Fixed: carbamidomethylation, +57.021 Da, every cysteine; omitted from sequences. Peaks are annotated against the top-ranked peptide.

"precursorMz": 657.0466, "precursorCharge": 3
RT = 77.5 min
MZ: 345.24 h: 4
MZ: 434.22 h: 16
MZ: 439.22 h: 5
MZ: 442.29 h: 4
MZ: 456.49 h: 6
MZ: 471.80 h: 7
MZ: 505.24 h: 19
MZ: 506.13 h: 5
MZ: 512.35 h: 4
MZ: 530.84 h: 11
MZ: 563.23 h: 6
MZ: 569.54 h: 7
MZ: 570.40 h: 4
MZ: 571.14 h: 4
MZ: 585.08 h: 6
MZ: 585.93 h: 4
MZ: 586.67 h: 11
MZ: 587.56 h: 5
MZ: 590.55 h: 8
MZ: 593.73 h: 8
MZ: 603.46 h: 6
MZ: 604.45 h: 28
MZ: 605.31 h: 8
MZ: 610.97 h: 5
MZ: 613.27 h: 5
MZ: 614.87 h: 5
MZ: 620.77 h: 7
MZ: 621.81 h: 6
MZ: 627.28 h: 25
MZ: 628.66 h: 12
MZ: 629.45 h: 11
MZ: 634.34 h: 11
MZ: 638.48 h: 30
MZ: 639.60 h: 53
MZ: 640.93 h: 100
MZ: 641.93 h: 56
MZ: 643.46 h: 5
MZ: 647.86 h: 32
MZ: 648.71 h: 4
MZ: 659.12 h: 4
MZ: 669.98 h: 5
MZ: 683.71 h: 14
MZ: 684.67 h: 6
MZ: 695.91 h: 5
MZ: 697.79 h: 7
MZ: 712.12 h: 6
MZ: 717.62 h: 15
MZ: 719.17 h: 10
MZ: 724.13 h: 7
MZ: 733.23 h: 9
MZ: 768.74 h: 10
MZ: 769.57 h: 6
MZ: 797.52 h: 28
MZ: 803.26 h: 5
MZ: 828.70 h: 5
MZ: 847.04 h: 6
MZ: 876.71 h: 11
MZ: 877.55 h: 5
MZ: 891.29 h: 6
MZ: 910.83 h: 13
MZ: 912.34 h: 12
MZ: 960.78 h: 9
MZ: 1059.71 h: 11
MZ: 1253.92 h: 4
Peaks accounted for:
mz,ion
434.22,y4
505.24,y5 +A
604.45,y6 +V
717.62,y7 +L
960.78,y9 +DQ
1059.71,y10 +V
643.46,y12++ +II
442.29,b4
797.52,b7 +ELI
910.83,b8 +I
563.23,b10++ +VD
627.28,b11++ +Q
683.71,b12++ +L
733.23,b13++ +V
768.74,b14++ +A
876.71,b16++ +SE
912.34,b17++ +A
506.13,y5 M+1
605.31,y6 M+1
Likeliest peptide: LKAEELIIVDQLVASEAK, very high, 99%
Modifications: none; Molecular formula: C88H153N21O29; Intensity explained: 32%; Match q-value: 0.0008

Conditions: Digestion was done with trypsin. What were the spectra measured on? LTQ Orbitrap Elite. Fragment m/z values are accurate only to about 0.5.